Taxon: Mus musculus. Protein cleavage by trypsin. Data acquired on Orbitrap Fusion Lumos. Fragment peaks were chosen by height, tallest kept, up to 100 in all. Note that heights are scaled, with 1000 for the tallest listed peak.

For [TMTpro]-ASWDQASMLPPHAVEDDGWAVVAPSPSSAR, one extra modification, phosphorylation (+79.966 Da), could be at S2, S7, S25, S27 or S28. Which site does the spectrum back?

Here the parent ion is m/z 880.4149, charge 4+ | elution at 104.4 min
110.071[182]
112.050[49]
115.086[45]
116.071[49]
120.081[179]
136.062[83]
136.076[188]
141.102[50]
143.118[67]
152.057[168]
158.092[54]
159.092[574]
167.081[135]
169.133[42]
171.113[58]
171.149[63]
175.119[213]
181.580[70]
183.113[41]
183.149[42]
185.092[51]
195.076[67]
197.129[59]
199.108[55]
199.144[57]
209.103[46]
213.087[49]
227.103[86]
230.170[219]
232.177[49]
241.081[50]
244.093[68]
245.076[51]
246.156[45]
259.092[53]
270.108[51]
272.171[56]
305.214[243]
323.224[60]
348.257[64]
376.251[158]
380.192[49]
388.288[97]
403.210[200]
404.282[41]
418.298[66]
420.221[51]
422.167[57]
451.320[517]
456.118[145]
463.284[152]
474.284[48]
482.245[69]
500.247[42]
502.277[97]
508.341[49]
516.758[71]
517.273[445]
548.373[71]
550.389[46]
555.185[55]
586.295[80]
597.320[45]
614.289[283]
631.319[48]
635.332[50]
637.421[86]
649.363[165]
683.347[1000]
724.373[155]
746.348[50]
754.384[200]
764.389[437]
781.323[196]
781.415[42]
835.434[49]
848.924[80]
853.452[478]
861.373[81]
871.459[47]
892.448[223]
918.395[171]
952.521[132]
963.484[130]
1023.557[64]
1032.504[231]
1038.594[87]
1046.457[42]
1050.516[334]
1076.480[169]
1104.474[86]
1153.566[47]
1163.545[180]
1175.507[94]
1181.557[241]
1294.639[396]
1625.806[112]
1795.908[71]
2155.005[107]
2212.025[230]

Site assignment: S25 ([TMTpro]-ASWDQASMLPPHAVEDDGWAVVAPS[Phospho]PSSAR). The signal assigned to y4 at 420.221 and y5 at 517.273 is compatible with S25 and not with S27. S25 accounts for y4 at 420.221 and y5 at 517.273, which S28 cannot do. The site that agrees with b7 at 1050.516, b8 at 1181.557 and b9 at 1294.639 is S25 and not S7.

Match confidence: confident, 99%
Fragment annotation:
175.119	y1
246.156	y2
420.221	y4
517.273	y5
781.323	y7
376.251	b1
463.284	b2
649.363	b3
764.389	b4
892.448	b5
963.484	b6
1050.516	b7
1181.557	b8
1294.639	b9
1625.806	b12
848.924	b13++
1795.908	b14
2155.005	b17
2212.025	b18
158.092	y1-NH3
500.247	y5-NH3
586.295	y6-H3PO4
683.347	y7-H3PO4
754.384	y8-H3PO4
853.452	y9-H3PO4
952.521	y10-H3PO4
1023.557	y11-H3PO4
1032.504	b7-H2O
1163.545	b8-H2O
348.257	a1
1153.566	a8
143.118	AV-CO internal
167.081	PS-H2O internal
171.113	AV internal
171.149	VV-CO internal
185.092	PS internal
199.144	VV internal
209.103	HA internal
244.093	DQ internal
245.076	ED internal
403.210	PPHA internal
502.277	PPHAV internal
631.319	PPHAVE internal
110.071	immonium H
159.092	immonium W
305.214	intact tag